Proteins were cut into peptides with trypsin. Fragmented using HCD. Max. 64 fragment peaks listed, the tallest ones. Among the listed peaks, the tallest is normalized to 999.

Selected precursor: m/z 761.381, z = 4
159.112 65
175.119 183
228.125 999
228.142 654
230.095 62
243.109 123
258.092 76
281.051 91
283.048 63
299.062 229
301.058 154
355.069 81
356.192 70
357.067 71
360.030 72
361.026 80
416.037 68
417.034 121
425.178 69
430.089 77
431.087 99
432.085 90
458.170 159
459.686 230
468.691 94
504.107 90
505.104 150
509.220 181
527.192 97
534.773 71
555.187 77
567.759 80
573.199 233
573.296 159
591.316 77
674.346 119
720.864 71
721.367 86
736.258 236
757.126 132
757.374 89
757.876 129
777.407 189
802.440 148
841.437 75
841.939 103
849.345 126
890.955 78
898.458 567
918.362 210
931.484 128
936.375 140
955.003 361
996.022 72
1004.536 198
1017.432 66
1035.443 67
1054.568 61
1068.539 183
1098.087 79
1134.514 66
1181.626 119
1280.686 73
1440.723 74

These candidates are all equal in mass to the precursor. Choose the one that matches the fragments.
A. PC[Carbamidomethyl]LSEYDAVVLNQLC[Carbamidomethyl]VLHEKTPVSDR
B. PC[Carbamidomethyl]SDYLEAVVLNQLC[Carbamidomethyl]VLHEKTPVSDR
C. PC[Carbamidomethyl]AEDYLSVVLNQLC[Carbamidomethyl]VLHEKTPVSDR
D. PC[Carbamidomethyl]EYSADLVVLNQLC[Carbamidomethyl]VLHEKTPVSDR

Option C. Per candidate, the matched b and y ions number 21 for A, 21 for B, 25 for C and 21 for D.

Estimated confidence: 99%
Assignments: 175.119 -> y1, 230.095 -> a2, 243.109 -> int NQ, 258.092 -> b2, 356.192 -> int LNQ, 458.170 -> b4, 534.773 -> y9²⁺, 555.187 -> b5-H2O, 573.199 -> b5, 573.296 -> y5, 591.316 -> y10²⁺, 674.346 -> y6, 720.864 -> y12²⁺, 721.367 -> y12²⁺ isotope, 736.258 -> b6, 757.126 -> parent-NH3⁴⁺, 757.374 -> parent-NH3⁴⁺ isotope, 777.407 -> y13²⁺, 802.440 -> y7, 841.437 -> y14²⁺, 841.939 -> y14²⁺ isotope, 849.345 -> b7, 898.458 -> y15²⁺, 918.362 -> b8-H2O, 931.484 -> y8, 936.375 -> b8, 955.003 -> y16²⁺, 996.022 -> y17-NH3²⁺, 1004.536 -> y17²⁺, 1017.432 -> b9-H2O, 1035.443 -> b9, 1068.539 -> y9, 1134.514 -> b10, 1181.626 -> y10, 1280.686 -> y11, 1440.723 -> y12